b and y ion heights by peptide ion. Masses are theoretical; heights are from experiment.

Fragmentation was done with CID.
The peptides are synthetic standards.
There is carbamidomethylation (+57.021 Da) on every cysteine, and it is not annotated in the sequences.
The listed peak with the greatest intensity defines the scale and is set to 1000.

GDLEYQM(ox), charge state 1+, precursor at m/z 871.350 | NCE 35
peak_mz: 706.304; h: 1000; ann: b6
peak_mz: 699.302; h: 160; ann: y5
peak_mz: 586.218; h: 90; ann: y4
peak_mz: 578.246; h: 260; ann: b5
peak_mz: 457.175; h: 580; ann: y3
peak_mz: 415.182; h: 70; ann: b4
peak_mz: 294.112; h: 160; ann: y2
peak_mz: 286.140; h: 10; ann: b3

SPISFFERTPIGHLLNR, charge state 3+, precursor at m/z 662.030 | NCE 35
peak_mz: 1332.695; h: 20; ann: b12
peak_mz: 1275.673; h: 20; ann: b11
peak_mz: 1065.536; h: 40; ann: b9
peak_mz: 1020.595; h: 10; ann: y9
peak_mz: 964.489; h: 10; ann: b8
peak_mz: 949.026; h: 30; ann: y16(2+)
peak_mz: 919.547; h: 60; ann: y8
peak_mz: 905.486; h: 40; ann: b16(2+)
peak_mz: 900.499; h: 330; ann: y15(2+)
peak_mz: 848.464; h: 30; ann: b15(2+)
peak_mz: 843.957; h: 1000; ann: y14(2+)
peak_mz: 822.494; h: 60; ann: y7
peak_mz: 808.388; h: 20; ann: b7
peak_mz: 800.441; h: 380; ann: y13(2+)
peak_mz: 791.922; h: 40; ann: b14(2+)
peak_mz: 735.380; h: 60; ann: b13(2+)
peak_mz: 726.907; h: 340; ann: y12(2+)
peak_mz: 709.410; h: 130; ann: y6
peak_mz: 679.345; h: 10; ann: b6
peak_mz: 653.373; h: 170; ann: y11(2+)
peak_mz: 652.389; h: 80; ann: y5
peak_mz: 638.340; h: 40; ann: b11(2+)
peak_mz: 588.852; h: 100; ann: y10(2+)
peak_mz: 581.798; h: 30; ann: b10(2+)
peak_mz: 533.272; h: 40; ann: b9(2+)
peak_mz: 532.277; h: 20; ann: b5
peak_mz: 515.330; h: 60; ann: y4
peak_mz: 510.801; h: 20; ann: y9(2+)
peak_mz: 482.748; h: 10; ann: b8(2+)
peak_mz: 460.277; h: 50; ann: y8(2+)
peak_mz: 402.246; h: 50; ann: y3
peak_mz: 385.208; h: 30; ann: b4
peak_mz: 355.209; h: 30; ann: y6(2+)
peak_mz: 326.698; h: 20; ann: y5(2+)
peak_mz: 298.176; h: 50; ann: b3

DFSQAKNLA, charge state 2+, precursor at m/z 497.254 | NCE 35
peak_mz: 904.452; h: 70; ann: b8
peak_mz: 791.368; h: 220; ann: b7
peak_mz: 731.405; h: 210; ann: y7
peak_mz: 677.325; h: 130; ann: b6
peak_mz: 644.373; h: 70; ann: y6
peak_mz: 549.230; h: 80; ann: b5
peak_mz: 516.314; h: 120; ann: y5
peak_mz: 478.193; h: 140; ann: b4
peak_mz: 452.730; h: 1000; ann: b8(2+)
peak_mz: 445.277; h: 110; ann: y4
peak_mz: 439.740; h: 60; ann: y8(2+)
peak_mz: 396.188; h: 60; ann: b7(2+)
peak_mz: 366.206; h: 60; ann: y7(2+)
peak_mz: 350.135; h: 50; ann: b3
peak_mz: 322.690; h: 10; ann: y6(2+)
peak_mz: 317.182; h: 20; ann: y3
peak_mz: 263.103; h: 80; ann: b2
peak_mz: 203.139; h: 20; ann: y2

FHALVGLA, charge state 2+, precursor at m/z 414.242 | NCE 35
peak_mz: 738.430; h: 320; ann: b7
peak_mz: 625.346; h: 60; ann: b6
peak_mz: 568.324; h: 130; ann: b5
peak_mz: 469.256; h: 60; ann: b4
peak_mz: 369.719; h: 1000; ann: b7(2+)
peak_mz: 359.229; h: 50; ann: y4
peak_mz: 356.172; h: 380; ann: b3
peak_mz: 260.160; h: 50; ann: y3
peak_mz: 203.139; h: 20; ann: y2